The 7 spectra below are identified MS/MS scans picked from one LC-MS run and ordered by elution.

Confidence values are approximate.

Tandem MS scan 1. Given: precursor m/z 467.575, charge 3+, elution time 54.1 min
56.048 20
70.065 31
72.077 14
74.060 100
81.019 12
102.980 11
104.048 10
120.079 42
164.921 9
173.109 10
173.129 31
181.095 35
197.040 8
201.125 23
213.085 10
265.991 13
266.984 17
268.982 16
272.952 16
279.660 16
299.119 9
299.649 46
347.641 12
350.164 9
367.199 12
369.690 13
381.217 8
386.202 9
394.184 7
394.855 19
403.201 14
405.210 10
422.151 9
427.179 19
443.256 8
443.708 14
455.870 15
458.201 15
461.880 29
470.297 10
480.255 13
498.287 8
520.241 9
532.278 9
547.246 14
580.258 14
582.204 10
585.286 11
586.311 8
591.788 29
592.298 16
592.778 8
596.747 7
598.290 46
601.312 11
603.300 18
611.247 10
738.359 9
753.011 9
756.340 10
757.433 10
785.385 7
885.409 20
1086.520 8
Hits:
* LSPTVFGTPDNPR (probable, 85%)
Peak annotations:
56.048 20 ?
70.065 31 P immonium
72.077 14 ?
74.060 100 T immonium
81.019 12 ?
102.980 11 ?
104.048 10 ?
120.079 42 F immonium
164.921 9 ?
173.109 10 ?
173.129 31 a2
181.095 35 ?
197.040 8 ?
201.125 23 b2
213.085 10 ?
265.991 13 ?
266.984 17 ?
268.982 16 ?
272.952 16 ?
279.660 16 ?
299.119 9 ?
299.649 46 y5^2
347.641 12 ?
350.164 9 ?
367.199 12 ?
369.690 13 ?
381.217 8 b4-18
386.202 9 ?
394.184 7 ?
394.855 19 ?
403.201 14 ?
405.210 10 int TVFG
422.151 9 ?
427.179 19 ?
443.256 8 ?
443.708 14 y8-17^2
455.870 15 ?
458.201 15 ?
461.880 29 ?
470.297 10 a5
480.255 13 ?
498.287 8 b5
520.241 9 ?
532.278 9 ?
547.246 14 ?
580.258 14 ?
582.204 10 ?
585.286 11 ?
586.311 8 ?
591.788 29 y11-18^2
592.298 16 y11-17^2
592.778 8 ?
596.747 7 ?
598.290 46 y5
601.312 11 ?
603.300 18 ?
611.247 10 ?
738.359 9 y7-18
753.011 9 ?
756.340 10 ?
757.433 10 ?
785.385 7 ?
885.409 20 y8-18
1086.520 8 y10-17

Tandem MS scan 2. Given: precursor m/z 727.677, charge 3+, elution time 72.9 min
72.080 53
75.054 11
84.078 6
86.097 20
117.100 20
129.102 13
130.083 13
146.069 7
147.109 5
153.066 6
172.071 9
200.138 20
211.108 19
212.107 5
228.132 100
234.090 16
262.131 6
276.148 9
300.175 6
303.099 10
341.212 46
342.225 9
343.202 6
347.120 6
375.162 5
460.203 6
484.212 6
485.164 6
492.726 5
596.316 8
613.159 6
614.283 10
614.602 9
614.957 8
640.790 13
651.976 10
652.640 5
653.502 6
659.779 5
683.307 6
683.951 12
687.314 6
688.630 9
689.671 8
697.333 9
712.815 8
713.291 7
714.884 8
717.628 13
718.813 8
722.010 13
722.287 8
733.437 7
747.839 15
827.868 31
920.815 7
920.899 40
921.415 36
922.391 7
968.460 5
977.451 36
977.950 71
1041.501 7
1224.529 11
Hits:
* VQLWC[Carbamidomethyl]TIGAEDEREAFEK (probable, 90%)
Peak annotations:
72.080 53 V immonium
75.054 11 ?
84.078 6 ?
86.097 20 L/I immonium
117.100 20 ?
129.102 13 y1-18
130.083 13 ?
146.069 7 ?
147.109 5 ?
153.066 6 ?
172.071 9 ?
200.138 20 a2
211.108 19 b2-17
212.107 5 ?
228.132 100 b2
234.090 16 ?
262.131 6 ?
276.148 9 ?
300.175 6 ?
303.099 10 ?
341.212 46 b3
342.225 9 ?
343.202 6 ?
347.120 6 ?
375.162 5 ?
460.203 6 int LWC[Carbamidomethyl]
484.212 6 ?
485.164 6 ?
492.726 5 ?
596.316 8 ?
613.159 6 ?
614.283 10 ?
614.602 9 ?
614.957 8 ?
640.790 13 y11^2
651.976 10 ?
652.640 5 ?
653.502 6 ?
659.779 5 ?
683.307 6 ?
683.951 12 ?
687.314 6 ?
688.630 9 ?
689.671 8 ?
697.333 9 y12^2
712.815 8 ?
713.291 7 ?
714.884 8 ?
717.628 13 ?
718.813 8 ?
722.010 13 precursor-17^3
722.287 8 ?
733.437 7 ?
747.839 15 ?
827.868 31 y14^2
920.815 7 ?
920.899 40 y15^2
921.415 36 ?
922.391 7 ?
968.460 5 y16-18^2
977.451 36 y16^2
977.950 71 y16^2 M+1
1041.501 7 y17^2
1224.529 11 ?

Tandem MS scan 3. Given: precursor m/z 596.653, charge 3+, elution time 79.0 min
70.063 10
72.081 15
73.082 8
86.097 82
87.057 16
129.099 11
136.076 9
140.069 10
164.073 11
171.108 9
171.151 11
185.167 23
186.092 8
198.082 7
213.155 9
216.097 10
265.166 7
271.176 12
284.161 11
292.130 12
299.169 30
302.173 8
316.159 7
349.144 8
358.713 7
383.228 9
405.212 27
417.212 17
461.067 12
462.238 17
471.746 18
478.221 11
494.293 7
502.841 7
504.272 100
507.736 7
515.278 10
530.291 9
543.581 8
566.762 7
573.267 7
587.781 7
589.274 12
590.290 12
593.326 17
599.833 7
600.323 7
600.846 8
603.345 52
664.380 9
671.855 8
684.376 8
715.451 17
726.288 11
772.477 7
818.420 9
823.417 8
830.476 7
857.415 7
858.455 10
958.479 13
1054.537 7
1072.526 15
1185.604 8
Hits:
* AGGLYQGPITNLVVTER (probable, 90%)
Peak annotations:
70.063 10 P immonium
72.081 15 V immonium
73.082 8 ?
86.097 82 L/I immonium
87.057 16 ?
129.099 11 ?
136.076 9 Y immonium
140.069 10 ?
164.073 11 ?
171.108 9 ?
171.151 11 ?
185.167 23 ?
186.092 8 ?
198.082 7 ?
213.155 9 ?
216.097 10 int TN
265.166 7 ?
271.176 12 a4
284.161 11 ?
292.130 12 ?
299.169 30 b4
302.173 8 y5^2
316.159 7 ?
349.144 8 ?
358.713 7 y6^2
383.228 9 ?
405.212 27 y3
417.212 17 ?
461.067 12 ?
462.238 17 b5
471.746 18 ?
478.221 11 ?
494.293 7 ?
502.841 7 ?
504.272 100 y4
507.736 7 ?
515.278 10 ?
530.291 9 ?
543.581 8 ?
566.762 7 ?
573.267 7 b6-17
587.781 7 ?
589.274 12 ?
590.290 12 b6
593.326 17 ?
599.833 7 y11^2
600.323 7 ?
600.846 8 ?
603.345 52 y5
664.380 9 ?
671.855 8 ?
684.376 8 ?
715.451 17 ?
726.288 11 ?
772.477 7 ?
818.420 9 ?
823.417 8 ?
830.476 7 y7
857.415 7 ?
858.455 10 ?
958.479 13 b10
1054.537 7 b11-18
1072.526 15 b11
1185.604 8 b12

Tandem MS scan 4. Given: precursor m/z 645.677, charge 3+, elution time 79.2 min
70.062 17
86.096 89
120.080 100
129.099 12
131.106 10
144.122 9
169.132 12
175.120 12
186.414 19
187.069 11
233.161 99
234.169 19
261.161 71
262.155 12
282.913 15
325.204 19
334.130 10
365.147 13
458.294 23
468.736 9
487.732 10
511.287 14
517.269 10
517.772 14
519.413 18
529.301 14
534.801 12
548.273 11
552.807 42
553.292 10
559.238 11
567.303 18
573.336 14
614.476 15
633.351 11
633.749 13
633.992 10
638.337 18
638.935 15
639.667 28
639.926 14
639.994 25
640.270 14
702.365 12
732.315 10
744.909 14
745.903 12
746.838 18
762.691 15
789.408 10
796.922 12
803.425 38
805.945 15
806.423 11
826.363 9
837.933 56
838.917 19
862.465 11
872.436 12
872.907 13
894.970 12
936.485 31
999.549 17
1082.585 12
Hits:
* FLGETLKM[Oxidation]PVTEDLLGR (confident, 99%)
Peak annotations:
70.062 17 ?
86.096 89 L/I immonium
120.080 100 F immonium
129.099 12 ?
131.106 10 ?
144.122 9 ?
169.132 12 ?
175.120 12 y1
186.414 19 ?
187.069 11 ?
233.161 99 a2
234.169 19 ?
261.161 71 b2
262.155 12 ?
282.913 15 ?
325.204 19 ?
334.130 10 ?
365.147 13 ?
458.294 23 ?
468.736 9 ?
487.732 10 ?
511.287 14 ?
517.269 10 b9^2
517.772 14 ?
519.413 18 ?
529.301 14 ?
534.801 12 ?
548.273 11 b5
552.807 42 ?
553.292 10 ?
559.238 11 ?
567.303 18 ?
573.336 14 y5
614.476 15 ?
633.351 11 ?
633.749 13 ?
633.992 10 ?
638.337 18 ?
638.935 15 ?
639.667 28 precursor-18^3
639.926 14 ?
639.994 25 precursor-17^3
640.270 14 ?
702.365 12 ?
732.315 10 ?
744.909 14 y13^2
745.903 12 ?
746.838 18 ?
762.691 15 ?
789.408 10 ?
796.922 12 ?
803.425 38 y7
805.945 15 y15-64^2
806.423 11 ?
826.363 9 ?
837.933 56 y15^2
838.917 19 ?
862.465 11 ?
872.436 12 b16-17^2
872.907 13 ?
894.970 12 ?
936.485 31 b8
999.549 17 y9
1082.585 12 y10-64

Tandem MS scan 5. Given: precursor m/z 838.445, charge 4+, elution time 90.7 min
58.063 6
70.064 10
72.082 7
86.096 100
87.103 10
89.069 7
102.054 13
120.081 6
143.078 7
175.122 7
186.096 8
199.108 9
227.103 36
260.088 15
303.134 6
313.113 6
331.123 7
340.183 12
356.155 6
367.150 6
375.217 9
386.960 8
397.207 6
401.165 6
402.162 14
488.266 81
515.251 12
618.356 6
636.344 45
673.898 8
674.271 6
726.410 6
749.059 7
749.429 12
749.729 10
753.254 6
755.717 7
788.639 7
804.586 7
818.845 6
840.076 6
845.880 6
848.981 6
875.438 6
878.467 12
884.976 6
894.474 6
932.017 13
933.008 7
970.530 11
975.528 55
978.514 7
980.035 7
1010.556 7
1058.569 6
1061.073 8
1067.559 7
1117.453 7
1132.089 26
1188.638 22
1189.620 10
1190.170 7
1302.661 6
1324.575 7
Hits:
* SGDAAIVTVRPQKPLSIEPSSEIPELGSFAVR (probable, 90%)
Peak annotations:
58.063 6 ?
70.064 10 P immonium
72.082 7 V immonium
86.096 100 L/I immonium
87.103 10 ?
89.069 7 ?
102.054 13 E immonium
120.081 6 F immonium
143.078 7 ?
175.122 7 y1
186.096 8 ?
199.108 9 int EP-28
227.103 36 int EP
260.088 15 b3
303.134 6 ?
313.113 6 b4-18
331.123 7 b4
340.183 12 int IEP
356.155 6 ?
367.150 6 ?
375.217 9 y7^2
386.960 8 ?
397.207 6 int PELG
401.165 6 int EPSS
402.162 14 b5
488.266 81 y9^2
515.251 12 b6
618.356 6 ?
636.344 45 y6
673.898 8 ?
674.271 6 ?
726.410 6 ?
749.059 7 ?
749.429 12 y7
749.729 10 ?
753.254 6 ?
755.717 7 ?
788.639 7 ?
804.586 7 ?
818.845 6 ?
840.076 6 ?
845.880 6 ?
848.981 6 ?
875.438 6 ?
878.467 12 y8
884.976 6 ?
894.474 6 ?
932.017 13 b18^2
933.008 7 ?
970.530 11 b10
975.528 55 y9
978.514 7 ?
980.035 7 ?
1010.556 7 ?
1058.569 6 b21-18^2
1061.073 8 ?
1067.559 7 b21^2
1117.453 7 ?
1132.089 26 b22^2
1188.638 22 b23^2
1189.620 10 ?
1190.170 7 ?
1302.661 6 ?
1324.575 7 ?

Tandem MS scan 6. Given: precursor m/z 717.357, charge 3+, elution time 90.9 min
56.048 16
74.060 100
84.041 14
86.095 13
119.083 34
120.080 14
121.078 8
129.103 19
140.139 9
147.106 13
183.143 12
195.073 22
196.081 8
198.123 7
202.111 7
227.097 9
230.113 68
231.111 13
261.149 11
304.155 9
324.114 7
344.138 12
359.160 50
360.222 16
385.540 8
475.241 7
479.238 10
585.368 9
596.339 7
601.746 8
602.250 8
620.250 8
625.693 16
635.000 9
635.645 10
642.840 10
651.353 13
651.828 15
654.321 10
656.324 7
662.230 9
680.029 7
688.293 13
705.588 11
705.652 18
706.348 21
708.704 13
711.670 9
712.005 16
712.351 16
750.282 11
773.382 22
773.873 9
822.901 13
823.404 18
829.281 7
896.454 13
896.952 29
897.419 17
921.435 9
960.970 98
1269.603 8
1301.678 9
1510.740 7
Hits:
* TQEFVDELDDKLDEIVNK (probable, 90%)
Peak annotations:
56.048 16 ?
74.060 100 y1^2
84.041 14 ?
86.095 13 L/I immonium
119.083 34 ?
120.080 14 F immonium
121.078 8 ?
129.103 19 y1-18
140.139 9 ?
147.106 13 ?
183.143 12 ?
195.073 22 ?
196.081 8 ?
198.123 7 ?
202.111 7 ?
227.097 9 ?
230.113 68 b2
231.111 13 ?
261.149 11 ?
304.155 9 ?
324.114 7 ?
344.138 12 ?
359.160 50 b3
360.222 16 y3
385.540 8 ?
475.241 7 ?
479.238 10 ?
585.368 9 ?
596.339 7 ?
601.746 8 ?
602.250 8 ?
620.250 8 ?
625.693 16 ?
635.000 9 ?
635.645 10 ?
642.840 10 y11-17^2
651.353 13 y11^2
651.828 15 ?
654.321 10 ?
656.324 7 ?
662.230 9 ?
680.029 7 ?
688.293 13 ?
705.588 11 ?
705.652 18 ?
706.348 21 ?
708.704 13 ?
711.670 9 precursor-17^3
712.005 16 precursor-17^3 M+1
712.351 16 ?
750.282 11 ?
773.382 22 y13^2
773.873 9 ?
822.901 13 ?
823.404 18 ?
829.281 7 ?
896.454 13 y15^2
896.952 29 ?
897.419 17 ?
921.435 9 ?
960.970 98 y16^2
1269.603 8 ?
1301.678 9 y11
1510.740 7 ?

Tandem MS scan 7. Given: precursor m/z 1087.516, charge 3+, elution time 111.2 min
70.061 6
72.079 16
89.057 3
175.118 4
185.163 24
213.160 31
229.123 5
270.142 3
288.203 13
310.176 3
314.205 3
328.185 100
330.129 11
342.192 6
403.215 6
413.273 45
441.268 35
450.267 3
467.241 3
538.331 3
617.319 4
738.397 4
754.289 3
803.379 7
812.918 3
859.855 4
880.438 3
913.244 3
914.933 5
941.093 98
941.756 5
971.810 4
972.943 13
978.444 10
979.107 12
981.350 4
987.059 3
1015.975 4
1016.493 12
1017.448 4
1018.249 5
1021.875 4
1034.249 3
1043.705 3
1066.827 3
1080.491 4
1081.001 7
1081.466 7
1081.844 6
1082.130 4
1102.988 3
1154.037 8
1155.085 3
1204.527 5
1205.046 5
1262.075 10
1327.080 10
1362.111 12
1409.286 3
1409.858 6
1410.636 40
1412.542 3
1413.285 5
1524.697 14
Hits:
* VLDLPAEDTFESDADALREAVEAGEVDDLR (probable, 90%)
Peak annotations:
70.061 6 ?
72.079 16 V immonium
89.057 3 ?
175.118 4 y1
185.163 24 a2
213.160 31 b2
229.123 5 ?
270.142 3 ?
288.203 13 y2
310.176 3 b3-18
314.205 3 ?
328.185 100 b3
330.129 11 int VDD
342.192 6 ?
403.215 6 ?
413.273 45 a4
441.268 35 b4
450.267 3 ?
467.241 3 ?
538.331 3 b5
617.319 4 y5
738.397 4 b7
754.289 3 ?
803.379 7 y7
812.918 3 y15-18^2
859.855 4 ?
880.438 3 ?
913.244 3 ?
914.933 5 y17^2
941.093 98 ?
941.756 5 ?
971.810 4 ?
972.943 13 ?
978.444 10 ?
979.107 12 ?
981.350 4 ?
987.059 3 ?
1015.975 4 y19^2
1016.493 12 ?
1017.448 4 ?
1018.249 5 ?
1021.875 4 ?
1034.249 3 ?
1043.705 3 ?
1066.827 3 ?
1080.491 4 y20^2
1081.001 7 y20^2 M+1
1081.466 7 ?
1081.844 6 precursor-17^3
1082.130 4 ?
1102.988 3 ?
1154.037 8 y21^2
1155.085 3 ?
1204.527 5 ?
1205.046 5 ?
1262.075 10 y23^2
1327.080 10 ?
1362.111 12 y25^2
1409.286 3 ?
1409.858 6 ?
1410.636 40 y26^2
1412.542 3 ?
1413.285 5 ?
1524.697 14 y28^2

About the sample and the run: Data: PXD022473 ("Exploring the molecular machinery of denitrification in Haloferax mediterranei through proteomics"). The origin of the sample is Haloferax mediterranei ATCC 33500. Membrane pellet solubilised with Triton X-100, enriched by DEAE-Sepharose then Q-Sepharose; TCA precipitation, reduction, alkylation, trypsin in-solution digestion, C18 desalting; Agilent 1290 LC with AdvanceBio peptide mapping column, 6550 QTOF, positive ESI, Auto MS/MS top 20. Sample details: strain: R-4 (ATCC 33500); material: membrane fraction (detergent micelles); genotype: wild type; treatment: anaerobic with 50 mM nitrate (denitrifying); time: 6 days anaerobic incubation; medium: 20% salt water with 0.5% yeast extract; extract: Triton X-100 solubilised membrane proteins; method: reversed-phase peptide LC, positive ESI QTOF, Auto MS/MS. Proteolysis was carried out with trypsin. Fragmentation technique: CID.